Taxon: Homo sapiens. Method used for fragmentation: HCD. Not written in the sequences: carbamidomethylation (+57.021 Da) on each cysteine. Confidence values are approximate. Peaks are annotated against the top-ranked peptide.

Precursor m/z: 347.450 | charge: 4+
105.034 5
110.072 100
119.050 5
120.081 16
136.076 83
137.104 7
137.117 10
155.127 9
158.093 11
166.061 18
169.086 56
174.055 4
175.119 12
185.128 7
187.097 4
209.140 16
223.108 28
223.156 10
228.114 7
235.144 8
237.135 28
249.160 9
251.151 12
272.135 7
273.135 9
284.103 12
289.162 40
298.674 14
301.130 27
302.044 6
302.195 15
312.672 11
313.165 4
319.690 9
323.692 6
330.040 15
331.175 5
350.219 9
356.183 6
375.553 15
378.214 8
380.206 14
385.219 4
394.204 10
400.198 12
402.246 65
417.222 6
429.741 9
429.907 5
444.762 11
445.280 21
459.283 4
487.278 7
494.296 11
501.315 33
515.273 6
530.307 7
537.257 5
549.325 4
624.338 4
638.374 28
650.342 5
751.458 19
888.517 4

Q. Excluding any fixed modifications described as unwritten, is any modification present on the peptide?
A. The answer is no.

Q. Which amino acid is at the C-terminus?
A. Arginine [R].

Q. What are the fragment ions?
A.
175.119 → y1 +R
289.162 → y3 +GG
402.246 → y4 +L
501.315 → y5 +V
638.374 → y6 +H
319.690 → y6²⁺
751.458 → y7 +L
888.517 → y8 +H
444.762 → y8²⁺
494.296 → y9²⁺ +V
375.553 → y10³⁺ +H
429.907 → y11³⁺ +Y
400.198 → b3 +VYH
158.093 → y1-NH3
272.135 → y3-NH3
385.219 → y4-NH3
235.144 → a2
209.140 → internal HV-CO
223.156 → internal HL-CO
237.135 → internal HV
251.151 → internal HL
273.135 → internal YH-CO
301.130 → internal YH
350.219 → internal VHL
487.278 → internal HVHL
537.257 → internal YHVH
110.072 → imm(H)
136.076 → imm(Y)

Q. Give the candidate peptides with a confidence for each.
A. VYHVHLHVLGGR (prob. 0.99)

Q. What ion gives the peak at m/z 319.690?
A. m/z 319.690: y6²⁺, the last 6 residues (HVLGGR), charge 2+.

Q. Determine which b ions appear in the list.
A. b3.